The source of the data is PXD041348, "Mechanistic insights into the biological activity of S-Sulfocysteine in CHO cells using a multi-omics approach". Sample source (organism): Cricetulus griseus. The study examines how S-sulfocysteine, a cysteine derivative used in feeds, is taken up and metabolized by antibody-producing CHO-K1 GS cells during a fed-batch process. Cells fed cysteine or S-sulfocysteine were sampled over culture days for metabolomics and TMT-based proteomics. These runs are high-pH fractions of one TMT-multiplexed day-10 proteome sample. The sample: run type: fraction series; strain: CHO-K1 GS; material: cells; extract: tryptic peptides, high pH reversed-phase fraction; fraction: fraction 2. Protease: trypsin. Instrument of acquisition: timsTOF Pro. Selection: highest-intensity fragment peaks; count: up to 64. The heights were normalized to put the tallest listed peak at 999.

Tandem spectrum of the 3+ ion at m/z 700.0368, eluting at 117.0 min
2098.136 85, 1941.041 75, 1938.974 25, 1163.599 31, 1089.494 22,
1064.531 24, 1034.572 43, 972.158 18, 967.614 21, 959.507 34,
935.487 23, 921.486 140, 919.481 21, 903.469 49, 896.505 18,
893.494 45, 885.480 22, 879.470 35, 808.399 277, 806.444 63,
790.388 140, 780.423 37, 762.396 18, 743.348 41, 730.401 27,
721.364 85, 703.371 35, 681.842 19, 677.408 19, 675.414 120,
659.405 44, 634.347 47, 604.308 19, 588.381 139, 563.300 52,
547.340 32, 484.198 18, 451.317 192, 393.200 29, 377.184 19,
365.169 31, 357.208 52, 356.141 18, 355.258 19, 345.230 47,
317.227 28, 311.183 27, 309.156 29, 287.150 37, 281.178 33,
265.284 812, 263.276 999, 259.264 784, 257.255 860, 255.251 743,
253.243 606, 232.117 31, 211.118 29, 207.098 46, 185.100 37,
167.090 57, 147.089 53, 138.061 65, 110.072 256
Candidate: (tmtpro)-EEASSILEEMSHK(tmtpro)
Probability: 99%
Mods: a TMTpro tag on the N-terminus and a TMTpro tag on K13
Theoretical neutral mass: 2097.0909 Da
Bonds covered: 11 of 12
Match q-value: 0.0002
Order not shown by the fragments: E1-E2
Ion assignments: 808.399 is b5+; 110.072 is imm. H; 451.317 is y1+; 790.388 is b5-H2O+; 921.486 is b6+; 588.381 is y2+; 675.414 is y3+; 721.364 is b4+; 806.444 is y4+; 563.300 is b2+; 903.469 is b6-H2O+; 634.347 is b3+; 893.494 is a6+; 1034.572 is b7+; 703.371 is b4-H2O+; 1163.599 is b8+; 1064.531 is y6+; 935.487 is y5+; 356.141 is int(MSH)